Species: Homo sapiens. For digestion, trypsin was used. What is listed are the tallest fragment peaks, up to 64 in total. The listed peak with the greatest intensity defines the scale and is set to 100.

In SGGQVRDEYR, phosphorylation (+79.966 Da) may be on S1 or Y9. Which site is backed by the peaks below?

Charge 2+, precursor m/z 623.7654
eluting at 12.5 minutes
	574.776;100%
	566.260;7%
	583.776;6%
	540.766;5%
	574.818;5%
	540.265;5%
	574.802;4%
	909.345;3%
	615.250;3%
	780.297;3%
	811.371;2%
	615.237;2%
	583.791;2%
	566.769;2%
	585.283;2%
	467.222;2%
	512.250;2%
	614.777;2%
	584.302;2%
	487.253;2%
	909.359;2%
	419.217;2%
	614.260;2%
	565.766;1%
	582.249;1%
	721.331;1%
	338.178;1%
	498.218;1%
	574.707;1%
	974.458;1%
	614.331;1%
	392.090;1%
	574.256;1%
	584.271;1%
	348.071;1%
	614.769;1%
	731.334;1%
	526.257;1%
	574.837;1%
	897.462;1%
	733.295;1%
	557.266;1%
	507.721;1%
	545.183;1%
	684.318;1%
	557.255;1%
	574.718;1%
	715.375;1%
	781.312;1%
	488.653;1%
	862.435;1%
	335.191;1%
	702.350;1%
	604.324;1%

The location is S1: S[Phospho]GGQVRDEYR. The site that agrees with y9²⁺ at 540.265, b7 at 780.297 and b8 at 909.345 is S1 and not Y9.

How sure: 99%
Identified fragments: y2 at 338.178, b4-H2O at 392.090, y6²⁺ at 419.217, y3 at 467.222, y9²⁺ at 540.265, y9²⁺ isotope at 540.766, parent-H3PO4²⁺ at 574.776, y4 at 582.249, parent-H2O²⁺ at 614.769, parent-NH3²⁺ at 615.250, y5-NH3 at 721.331, b7 at 780.297, b8-H3PO4 at 811.371, b8 at 909.345